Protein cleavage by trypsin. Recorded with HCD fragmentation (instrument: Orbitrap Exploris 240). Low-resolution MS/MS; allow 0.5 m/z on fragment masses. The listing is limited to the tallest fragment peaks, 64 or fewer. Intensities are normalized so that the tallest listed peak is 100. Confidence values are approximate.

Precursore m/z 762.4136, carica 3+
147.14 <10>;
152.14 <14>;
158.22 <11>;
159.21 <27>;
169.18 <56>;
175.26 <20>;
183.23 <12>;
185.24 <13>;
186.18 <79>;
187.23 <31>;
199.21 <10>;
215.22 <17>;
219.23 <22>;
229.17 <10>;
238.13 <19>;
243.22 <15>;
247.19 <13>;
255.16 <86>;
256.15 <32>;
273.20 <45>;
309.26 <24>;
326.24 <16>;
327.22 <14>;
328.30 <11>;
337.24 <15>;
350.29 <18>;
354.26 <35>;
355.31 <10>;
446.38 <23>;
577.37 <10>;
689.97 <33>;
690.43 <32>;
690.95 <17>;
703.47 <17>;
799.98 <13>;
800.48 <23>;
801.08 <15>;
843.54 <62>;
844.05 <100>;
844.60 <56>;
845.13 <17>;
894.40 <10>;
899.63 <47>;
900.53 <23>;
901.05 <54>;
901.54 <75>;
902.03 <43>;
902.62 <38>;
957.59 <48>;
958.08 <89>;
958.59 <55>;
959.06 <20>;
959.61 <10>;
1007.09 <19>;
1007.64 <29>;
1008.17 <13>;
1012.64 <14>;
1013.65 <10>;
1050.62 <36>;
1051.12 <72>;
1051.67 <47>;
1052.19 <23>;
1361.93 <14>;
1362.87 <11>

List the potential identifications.
GQSVLDSGYPIRIPVGAETLGR (almost certain, 99%)

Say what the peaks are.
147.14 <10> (unknown);
152.14 <14> (unknown);
158.22 <11> (a2 or y1-17);
159.21 <27> (unknown);
169.18 <56> (b2-17);
175.26 <20> (y1);
183.23 <12> (unknown);
185.24 <13> (unknown);
186.18 <79> (b2);
187.23 <31> (unknown);
199.21 <10> (unknown);
215.22 <17> (y2-17);
219.23 <22> (unknown);
229.17 <10> (unknown);
238.13 <19> (unknown);
243.22 <15> (unknown);
247.19 <13> (unknown);
255.16 <86> (b3-18);
256.15 <32> (unknown);
273.20 <45> (b3);
309.26 <24> (unknown);
326.24 <16> (unknown);
327.22 <14> (unknown);
328.30 <11> (unknown);
337.24 <15> (unknown);
350.29 <18> (unknown);
354.26 <35> (b4-18);
355.31 <10> (b4-18 M+1);
446.38 <23> (y4);
577.37 <10> (unknown);
689.97 <33> (y13(2+));
690.43 <32> (unknown);
690.95 <17> (unknown);
703.47 <17> (y7);
799.98 <13> (y15(2+));
800.48 <23> (unknown);
801.08 <15> (unknown);
843.54 <62> (y16(2+));
844.05 <100> (unknown);
844.60 <56> (unknown);
845.13 <17> (unknown);
894.40 <10> (unknown);
899.63 <47> (y9);
900.53 <23> (y9 M+1);
901.05 <54> (y17(2+));
901.54 <75> (unknown);
902.03 <43> (unknown);
902.62 <38> (unknown);
957.59 <48> (y18(2+));
958.08 <89> (unknown);
958.59 <55> (unknown);
959.06 <20> (unknown);
959.61 <10> (unknown);
1007.09 <19> (y19(2+));
1007.64 <29> (unknown);
1008.17 <13> (unknown);
1012.64 <14> (y10);
1013.65 <10> (y10 M+1);
1050.62 <36> (y20(2+));
1051.12 <72> (unknown);
1051.67 <47> (unknown);
1052.19 <23> (unknown);
1361.93 <14> (unknown);
1362.87 <11> (unknown)

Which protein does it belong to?
ATP synthase subunit beta (551766, A0A7M7GTH2), residues 112 to 133.

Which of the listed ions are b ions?
b2 and b3.

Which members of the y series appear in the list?
y1, y4, y7, y9, y10, y13, y15, y16, y17, y18, y19 and y20.